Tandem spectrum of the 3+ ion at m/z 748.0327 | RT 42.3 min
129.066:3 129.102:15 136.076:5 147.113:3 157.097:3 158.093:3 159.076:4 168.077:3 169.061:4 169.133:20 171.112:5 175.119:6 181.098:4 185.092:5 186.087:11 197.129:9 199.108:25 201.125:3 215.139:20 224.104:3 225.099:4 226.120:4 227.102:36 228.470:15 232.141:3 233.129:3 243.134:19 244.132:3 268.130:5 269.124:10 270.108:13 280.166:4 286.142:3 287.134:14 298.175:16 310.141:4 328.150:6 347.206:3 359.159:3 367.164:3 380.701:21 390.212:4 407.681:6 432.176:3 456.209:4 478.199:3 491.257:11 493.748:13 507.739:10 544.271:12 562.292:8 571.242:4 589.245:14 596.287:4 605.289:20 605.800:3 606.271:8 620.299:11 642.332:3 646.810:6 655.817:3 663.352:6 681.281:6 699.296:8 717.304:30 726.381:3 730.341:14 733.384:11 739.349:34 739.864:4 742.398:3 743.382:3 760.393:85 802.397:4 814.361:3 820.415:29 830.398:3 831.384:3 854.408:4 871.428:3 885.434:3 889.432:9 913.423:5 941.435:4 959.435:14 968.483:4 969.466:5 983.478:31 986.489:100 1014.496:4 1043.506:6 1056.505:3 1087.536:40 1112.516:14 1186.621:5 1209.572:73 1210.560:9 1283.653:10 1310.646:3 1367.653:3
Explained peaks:
| m/z | ion |
|---|---|
| 175.119 | y1+ +R |
| 347.206 | y3+ +AT |
| 562.292 | y5+ +SQ |
| 663.352 | y6+ +T |
| 760.393 | y7+ +P |
| 380.701 | y7++ |
| 889.432 | y8+ +E |
| 986.489 | y9+ +P |
| 493.748 | y9++ |
| 1087.536 | y10+ +T |
| 544.271 | y10++ |
| 1186.621 | y11+ +V |
| 1283.653 | y12+ +P |
| 642.332 | y12++ |
| 243.134 | b2+ +LE |
| 831.384 | b8+ |
| 959.435 | b9+ +Q |
| 158.093 | y1-NH3+ |
| 871.428 | y8-H2O+ |
| 968.483 | y9-H2O+ |
| 969.466 | y9-NH3+ |
| 941.435 | b9-H2O+ |
| 215.139 | a2+ |
| 280.166 | int PVT-H2O |
| 298.175 | int PVT |
| 310.141 | int TPE-H2O |
| 328.150 | int TPE |
| 589.245 | int PSTSTD |
Suggested sequence: LEPSTSTDQPVTPEPTSQATR
Estimated probability: 0.99
Intensity explained: 40% | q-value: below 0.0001 | Organism: Homo sapiens | Measured neutral mass: 2241.076 Da | Order not fixed by the main ion series: L1-E2, P3-D8, S17-Q18, A19-T20
Likely co-fragmented peptide: QGTPEYSLETSAGR, charge 2, m/z 748.36; its peaks: b2+ 186.087, y2+ 232.141, b3+ 287.134, y4+ 390.212, y5+ 491.257, y6+ 620.299, y7+ 733.384, y8+ 820.415, y9+ 983.478, y10+ 1112.516, y11+ 1209.572

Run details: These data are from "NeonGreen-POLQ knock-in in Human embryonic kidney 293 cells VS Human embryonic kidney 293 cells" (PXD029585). Sampled organism(s): Homo sapiens. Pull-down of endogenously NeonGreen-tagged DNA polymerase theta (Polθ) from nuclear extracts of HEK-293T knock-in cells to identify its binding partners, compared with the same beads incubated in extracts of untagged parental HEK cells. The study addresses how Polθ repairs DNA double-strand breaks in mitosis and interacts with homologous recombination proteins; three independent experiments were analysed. Sample details: strain: HEK-293T; material: nuclear extract; extract: mNeonGreen-Trap immunoprecipitation. The protease here was trypsin. The instrument in this experiment was Orbitrap Exploris 480; ions were fragmented by HCD.